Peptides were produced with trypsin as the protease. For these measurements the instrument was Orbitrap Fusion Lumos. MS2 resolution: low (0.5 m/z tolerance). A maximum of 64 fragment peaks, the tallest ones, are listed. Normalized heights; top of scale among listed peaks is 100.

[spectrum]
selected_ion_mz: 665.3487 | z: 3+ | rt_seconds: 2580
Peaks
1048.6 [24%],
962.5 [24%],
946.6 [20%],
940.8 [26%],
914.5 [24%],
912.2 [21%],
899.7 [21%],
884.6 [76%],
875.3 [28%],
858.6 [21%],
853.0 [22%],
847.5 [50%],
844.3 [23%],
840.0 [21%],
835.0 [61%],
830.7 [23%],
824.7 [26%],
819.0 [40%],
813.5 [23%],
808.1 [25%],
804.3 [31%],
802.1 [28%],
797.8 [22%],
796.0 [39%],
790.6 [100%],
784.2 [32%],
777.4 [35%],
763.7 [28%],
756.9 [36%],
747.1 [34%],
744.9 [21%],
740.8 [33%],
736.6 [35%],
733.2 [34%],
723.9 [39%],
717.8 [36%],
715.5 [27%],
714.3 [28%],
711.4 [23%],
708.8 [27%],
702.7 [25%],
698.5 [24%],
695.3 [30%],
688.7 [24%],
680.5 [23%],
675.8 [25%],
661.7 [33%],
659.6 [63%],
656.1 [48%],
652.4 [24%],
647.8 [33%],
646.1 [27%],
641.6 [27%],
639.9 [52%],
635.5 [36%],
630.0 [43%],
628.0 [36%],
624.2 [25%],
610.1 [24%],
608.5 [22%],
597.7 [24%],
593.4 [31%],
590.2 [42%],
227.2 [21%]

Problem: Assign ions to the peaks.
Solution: y7 (847.5), y8 (946.6), y12++ (680.5), y14++ (777.4), y15++ (835.0), y16++ (884.6), y16+++ (590.2), y17+++ (628.0), b2 (227.2), b6 (635.5), b10 (1048.6), b12++ (610.1), precursor-H2O+++ (659.6)

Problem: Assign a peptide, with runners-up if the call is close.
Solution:
  LLVDGHVENAVAEEKSQR, probability 99%

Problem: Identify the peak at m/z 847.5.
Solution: m/z 847.5 is due to y7, that is, the last 7 residues (AEEKSQR), charge 1+.